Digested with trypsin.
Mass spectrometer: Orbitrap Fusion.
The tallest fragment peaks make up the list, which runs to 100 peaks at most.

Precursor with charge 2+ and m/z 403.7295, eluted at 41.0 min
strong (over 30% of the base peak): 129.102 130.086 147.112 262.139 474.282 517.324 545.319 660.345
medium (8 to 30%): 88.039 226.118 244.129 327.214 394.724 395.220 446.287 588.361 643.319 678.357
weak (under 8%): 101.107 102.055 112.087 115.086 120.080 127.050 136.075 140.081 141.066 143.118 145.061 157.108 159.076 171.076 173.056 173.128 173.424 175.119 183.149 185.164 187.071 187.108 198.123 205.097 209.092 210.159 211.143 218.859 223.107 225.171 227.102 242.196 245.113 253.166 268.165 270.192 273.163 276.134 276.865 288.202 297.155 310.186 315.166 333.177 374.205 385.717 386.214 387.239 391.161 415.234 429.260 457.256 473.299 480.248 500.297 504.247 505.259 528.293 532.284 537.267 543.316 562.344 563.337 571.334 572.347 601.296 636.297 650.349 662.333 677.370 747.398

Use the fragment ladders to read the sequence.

A neutral mass of 805.444 Da follows from the precursor at m/z 403.7295 with charge 2+.

The y ions, taken from the C-terminus, build up from water plus a proton (19.018):
y1 147.112: +128.094 = K
y2 262.139: +115.027 = D
y3 333.177: +71.038 = A
y4 480.248: +147.071 = F
y5 537.267: +57.019 = G
y6 650.349: +113.082 = L/I
The last y ion falls 156.10 short of MH+, which corresponds to R

The b ladder begins at 1.007 (a proton) and is read from the N-terminus:
b2 270.192: +269.185 = a gap, perhaps L/I + R
b3 327.214: +57.022 = G
b4 474.282: +147.068 = F
b5 545.319: +71.037 = A
b6 660.345: +115.026 = D
Gap between the last b ion and the whole peptide (MH+, less water): 128.10 = K

Spectrum assigned to RLGFADK (calc. 805.445 Da). Caveat: nothing in these steps tells L from I.

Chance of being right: 0.99
Fragment assignments: 88.039 is D immonium, 101.107 is K immonium, 112.087 is R-NH3 immonium, 120.080 is F immonium, 129.102 is y1-H2O, 130.086 is y1-NH3, 147.112 is y1, 159.076 is int. AD-CO, 187.071 is int. AD, 205.097 is int. GF, 242.196 is a2, 244.129 is y2-H2O, 245.113 is y2-NH3, 253.166 is b2-NH3, 262.139 is y2, 270.192 is b2, 273.163 is b5²⁺, 276.134 is int. GFA, 310.186 is b3-NH3, 315.166 is y3-H2O, 327.214 is b3, 333.177 is y3, 391.161 is int. GFAD, 394.724 is precursor-H2O²⁺, 395.220 is precursor-NH3²⁺, 446.287 is a4, 457.256 is b4-NH3, 474.282 is b4, 480.248 is y4, 517.324 is a5, 528.293 is b5-NH3, 537.267 is y5, 545.319 is b5, 643.319 is b6-NH3, 650.349 is y6, 660.345 is b6